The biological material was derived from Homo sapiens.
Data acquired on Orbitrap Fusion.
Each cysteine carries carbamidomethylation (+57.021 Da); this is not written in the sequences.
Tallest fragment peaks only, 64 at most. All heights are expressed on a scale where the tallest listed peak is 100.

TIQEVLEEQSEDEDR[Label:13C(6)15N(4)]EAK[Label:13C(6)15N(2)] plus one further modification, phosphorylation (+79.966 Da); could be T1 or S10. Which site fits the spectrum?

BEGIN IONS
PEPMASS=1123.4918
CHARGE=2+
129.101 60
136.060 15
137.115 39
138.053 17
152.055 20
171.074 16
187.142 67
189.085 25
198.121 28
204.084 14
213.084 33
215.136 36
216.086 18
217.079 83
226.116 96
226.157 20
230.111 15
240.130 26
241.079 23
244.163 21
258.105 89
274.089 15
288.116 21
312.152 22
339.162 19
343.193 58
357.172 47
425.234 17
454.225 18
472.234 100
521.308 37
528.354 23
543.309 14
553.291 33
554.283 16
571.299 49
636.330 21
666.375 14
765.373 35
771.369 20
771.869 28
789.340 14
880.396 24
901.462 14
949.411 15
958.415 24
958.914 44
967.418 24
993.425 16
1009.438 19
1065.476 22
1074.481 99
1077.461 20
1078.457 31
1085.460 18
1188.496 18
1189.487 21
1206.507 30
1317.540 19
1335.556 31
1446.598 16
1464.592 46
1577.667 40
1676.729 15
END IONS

There is a fit between b3 at 343.193, b4 at 472.234 and b5 at 571.299 and S10, and none between b3 at 343.193, b4 at 472.234 and b5 at 571.299 and T1. Site = S10; peptide = TIQEVLEEQS[Phospho]EDEDR[Label:13C(6)15N(4)]EAK[Label:13C(6)15N(2)].

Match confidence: almost certain
Peak labels: 226.157 is y2, 521.308 is y4, 636.330 is y5, 765.373 is y6, 880.396 is y7, 1009.438 is y8, 215.136 is b2, 343.193 is b3, 472.234 is b4, 571.299 is b5, 137.115 is y1-H2O, 1078.457 is y9-H3PO4, 1206.507 is y10-H3PO4, 1335.556 is y11-H3PO4, 1577.667 is y13-H3PO4, 789.340 is y13-H3PO4^2+, 1676.729 is y14-H3PO4, 967.418 is y16-H3PO4^2+, 454.225 is b4-H2O, 553.291 is b5-H2O, 554.283 is b5-NH3, 666.375 is b6-H2O, 187.142 is a2, 543.309 is a5, 1074.481 is p-H3PO4^2+, 230.111 is internal QE-CO, 258.105 is internal QE, 339.162 is internal QEV-H2O, 357.172 is internal QEV